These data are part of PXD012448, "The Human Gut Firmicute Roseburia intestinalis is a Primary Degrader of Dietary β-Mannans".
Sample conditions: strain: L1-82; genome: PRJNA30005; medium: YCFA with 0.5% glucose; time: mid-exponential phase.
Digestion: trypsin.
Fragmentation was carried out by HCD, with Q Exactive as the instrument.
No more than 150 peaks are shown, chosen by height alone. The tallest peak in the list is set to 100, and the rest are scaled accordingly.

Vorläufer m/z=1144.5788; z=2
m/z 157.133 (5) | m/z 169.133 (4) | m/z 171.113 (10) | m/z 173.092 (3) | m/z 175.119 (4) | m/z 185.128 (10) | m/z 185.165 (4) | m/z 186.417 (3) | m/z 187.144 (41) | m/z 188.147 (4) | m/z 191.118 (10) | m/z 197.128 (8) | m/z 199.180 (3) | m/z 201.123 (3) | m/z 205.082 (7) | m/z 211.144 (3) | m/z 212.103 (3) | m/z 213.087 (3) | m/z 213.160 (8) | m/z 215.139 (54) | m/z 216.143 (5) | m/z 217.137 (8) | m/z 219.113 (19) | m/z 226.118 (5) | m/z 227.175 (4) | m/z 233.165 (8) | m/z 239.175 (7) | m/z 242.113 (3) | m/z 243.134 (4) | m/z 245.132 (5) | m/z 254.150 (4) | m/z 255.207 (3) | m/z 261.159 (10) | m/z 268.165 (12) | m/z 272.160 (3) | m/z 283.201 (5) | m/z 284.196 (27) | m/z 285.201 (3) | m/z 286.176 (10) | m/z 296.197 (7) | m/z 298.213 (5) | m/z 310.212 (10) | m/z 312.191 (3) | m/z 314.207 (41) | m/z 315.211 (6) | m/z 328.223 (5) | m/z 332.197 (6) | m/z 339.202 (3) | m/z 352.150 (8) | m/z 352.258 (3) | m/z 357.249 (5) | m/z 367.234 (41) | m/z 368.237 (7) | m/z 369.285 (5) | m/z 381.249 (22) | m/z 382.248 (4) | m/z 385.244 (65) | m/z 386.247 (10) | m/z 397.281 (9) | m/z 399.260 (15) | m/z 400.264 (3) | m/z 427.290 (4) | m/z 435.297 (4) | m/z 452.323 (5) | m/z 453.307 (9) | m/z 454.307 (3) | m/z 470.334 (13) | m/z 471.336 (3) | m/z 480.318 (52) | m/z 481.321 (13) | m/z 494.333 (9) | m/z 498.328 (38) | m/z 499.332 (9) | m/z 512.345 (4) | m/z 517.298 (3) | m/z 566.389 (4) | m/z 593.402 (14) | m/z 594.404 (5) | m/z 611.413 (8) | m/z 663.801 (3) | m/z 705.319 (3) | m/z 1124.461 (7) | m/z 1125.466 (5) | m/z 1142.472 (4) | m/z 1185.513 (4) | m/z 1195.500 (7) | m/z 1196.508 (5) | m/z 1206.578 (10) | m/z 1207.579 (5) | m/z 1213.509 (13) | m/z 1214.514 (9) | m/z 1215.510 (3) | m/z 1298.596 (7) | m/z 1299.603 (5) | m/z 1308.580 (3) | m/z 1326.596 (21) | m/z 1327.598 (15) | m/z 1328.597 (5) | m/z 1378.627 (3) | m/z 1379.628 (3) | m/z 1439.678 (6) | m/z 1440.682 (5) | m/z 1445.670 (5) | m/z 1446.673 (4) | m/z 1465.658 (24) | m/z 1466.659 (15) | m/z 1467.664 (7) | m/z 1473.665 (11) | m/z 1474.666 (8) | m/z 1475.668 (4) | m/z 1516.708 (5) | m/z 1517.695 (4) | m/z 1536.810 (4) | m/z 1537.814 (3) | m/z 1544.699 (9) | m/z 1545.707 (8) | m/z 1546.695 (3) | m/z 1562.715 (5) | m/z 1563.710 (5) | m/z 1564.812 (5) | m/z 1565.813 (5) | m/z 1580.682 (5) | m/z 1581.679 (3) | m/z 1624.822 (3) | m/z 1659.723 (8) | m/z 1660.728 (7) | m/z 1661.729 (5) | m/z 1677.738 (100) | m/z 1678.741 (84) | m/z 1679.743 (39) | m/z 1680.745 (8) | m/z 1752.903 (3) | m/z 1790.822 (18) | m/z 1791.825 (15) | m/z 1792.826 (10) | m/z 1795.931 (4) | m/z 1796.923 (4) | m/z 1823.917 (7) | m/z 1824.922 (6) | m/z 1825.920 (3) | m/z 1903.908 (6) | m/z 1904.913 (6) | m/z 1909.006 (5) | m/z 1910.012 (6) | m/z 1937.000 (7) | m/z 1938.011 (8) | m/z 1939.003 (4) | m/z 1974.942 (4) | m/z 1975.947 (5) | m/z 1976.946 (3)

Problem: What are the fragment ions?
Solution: 157.13 (internal AL-CO); 171.11 (internal VA); 173.09 (internal TA); 185.13 (internal AL); 185.17 (internal IV-CO); 187.14 (a2); 188.15 (a2 iso1); 191.12 (internal FA-CO); 197.13 (b2-H2O); 199.18 (internal LL-CO); 205.08 (y2); 211.14 (internal LP); 213.09 (internal PD); 213.16 (internal IV); 215.14 (b2); 216.14 (b2 iso1); 219.11 (internal FA); 227.18 (internal LL); 233.17 (internal LF-CO); 261.16 (internal LF); 268.17 (internal TAL-H2O); 284.20 (internal IVA); 285.20 (internal IVA iso1); 286.18 (internal TAL); 296.20 (b3-H2O); 298.21 (internal ALL); 314.21 (b3); 315.21 (b3 iso1); 332.20 (internal ALF); 352.15 (y3); 357.25 (a4); 367.23 (b4-H2O); 368.24 (b4-H2O iso1); 385.24 (b4); 386.25 (b4 iso1); 397.28 (internal IVAL); 470.33 (a5); 471.34 (a5 iso1); 480.32 (b5-H2O); 481.32 (b5-H2O iso1); 498.33 (b5); 499.33 (b5 iso1); 593.40 (b6-H2O); 594.40 (b6-H2O iso1); 611.41 (b6); 1206.58 (y10); 1207.58 (y10 iso1); 1378.63 (y12); 1379.63 (y12 iso1); 1465.66 (y13); 1466.66 (y13 iso1); 1467.66 (y13 iso2); 1536.81 (a14); 1537.81 (a14 iso1); 1564.81 (b14); 1565.81 (b14 iso1); 1580.68 (y14); 1581.68 (y14 iso1); 1659.72 (y15-H2O); 1660.73 (y15-H2O iso1); 1661.73 (y15-H2O iso2); 1677.74 (y15); 1678.74 (y15 iso1); 1679.74 (y15 iso2); 1680.75 (y15 iso3); 1790.82 (y16); 1791.83 (y16 iso1); 1792.83 (y16 iso2); 1795.93 (a17); 1796.92 (a17 iso1); 1823.92 (b17); 1824.92 (b17 iso1); 1825.92 (b17 iso2); 1903.91 (y17); 1904.91 (y17 iso1); 1909.01 (a18); 1910.01 (a18 iso1); 1937.00 (b18); 1938.01 (b18 iso1); 1939.00 (b18 iso2); 1974.94 (y18); 1975.95 (y18 iso1); 1976.95 (y18 iso2)

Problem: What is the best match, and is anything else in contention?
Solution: TIVALLPDSGDRYYSTALFAD
Confidence: 99%
Competing matches: none close

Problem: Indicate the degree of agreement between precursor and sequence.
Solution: m/z (calc) = 1144.5759; error = +2.5 ppm.

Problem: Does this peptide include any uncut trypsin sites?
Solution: Total missed: 1 (after R12).